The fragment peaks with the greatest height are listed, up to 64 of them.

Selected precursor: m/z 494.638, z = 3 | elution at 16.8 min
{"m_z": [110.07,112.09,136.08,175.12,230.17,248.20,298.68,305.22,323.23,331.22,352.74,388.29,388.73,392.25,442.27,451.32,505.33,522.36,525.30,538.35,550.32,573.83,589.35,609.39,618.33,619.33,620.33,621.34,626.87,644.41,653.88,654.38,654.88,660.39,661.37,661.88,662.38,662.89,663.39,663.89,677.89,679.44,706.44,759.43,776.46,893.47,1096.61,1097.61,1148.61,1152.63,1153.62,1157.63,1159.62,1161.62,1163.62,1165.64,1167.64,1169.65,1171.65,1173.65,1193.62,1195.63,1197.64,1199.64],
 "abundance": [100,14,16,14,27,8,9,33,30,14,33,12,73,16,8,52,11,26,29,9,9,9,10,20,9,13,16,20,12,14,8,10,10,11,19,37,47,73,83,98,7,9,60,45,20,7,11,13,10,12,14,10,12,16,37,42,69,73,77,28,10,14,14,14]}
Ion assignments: 451.32 is y1 +K[TMTpro]; 522.36 is y2 +A; 609.39 is y3 +S; 706.44 is y4 +P; 392.25 is b1 +[TMTpro]-S; 505.33 is b2 +L; 331.22 is b3^2 +R; 776.46 is b4 +D; 388.73 is b4^2; 644.41 is b3-NH3; 759.43 is b4-NH3; 112.09 is immonium R-NH3; 305.22 is cleaved tag
Putative IDs: {"[TMTpro]-SLRDPSAK[TMTpro]": "99%"}
Calculated mass: 1480.8859 Da | Intensity explained: 24% | Cleavages seen: 7 of 7 | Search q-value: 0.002 | Organism: Homo sapiens | Precursor neutral mass: 1480.892 Da | Order not shown by the fragments: none

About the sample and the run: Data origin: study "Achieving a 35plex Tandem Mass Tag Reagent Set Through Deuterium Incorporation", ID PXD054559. Sample: Homo sapiens. Recorded for this sample: material: cells. Digestion enzyme: trypsin. The method of fragmentation was HCD.